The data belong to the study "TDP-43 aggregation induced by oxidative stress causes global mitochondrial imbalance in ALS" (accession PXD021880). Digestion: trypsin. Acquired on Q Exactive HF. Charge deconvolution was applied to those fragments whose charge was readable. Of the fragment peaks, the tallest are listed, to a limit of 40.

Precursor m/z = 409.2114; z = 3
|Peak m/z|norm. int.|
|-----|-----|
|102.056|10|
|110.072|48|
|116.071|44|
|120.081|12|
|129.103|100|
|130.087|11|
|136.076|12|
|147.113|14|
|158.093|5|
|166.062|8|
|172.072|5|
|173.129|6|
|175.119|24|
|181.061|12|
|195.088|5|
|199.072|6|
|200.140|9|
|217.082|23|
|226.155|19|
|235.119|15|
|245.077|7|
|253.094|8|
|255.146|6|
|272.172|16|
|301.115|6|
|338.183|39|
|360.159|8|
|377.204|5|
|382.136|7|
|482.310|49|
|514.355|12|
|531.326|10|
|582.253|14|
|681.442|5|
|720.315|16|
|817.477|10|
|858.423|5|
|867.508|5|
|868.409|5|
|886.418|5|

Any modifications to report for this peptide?
Nope.

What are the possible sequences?
DENGEAKPLPR 99%

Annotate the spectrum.
| m/z | ion |
|---|---|
| 102.056 | immonium E |
| 158.093 | y1-17 |
| 175.119 | y1 |
| 217.082 | a2 |
| 245.077 | b2 |
| 255.146 | y2-17 |
| 272.172 | y2 |
| 301.115 | int(ENG) |
| 482.310 | y4 |
| 681.442 | y6 |
| 867.508 | y8 |

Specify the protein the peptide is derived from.
Round spermatid basic protein 1-like (Rsbn1l, D3Z0K6), residues 166 to 176.

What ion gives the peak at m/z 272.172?
m/z 272.172 = y2; the last 2 residues (PR), charge 1+.

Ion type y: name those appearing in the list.
y1, y2, y4, y6 and y8.

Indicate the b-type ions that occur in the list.
b2.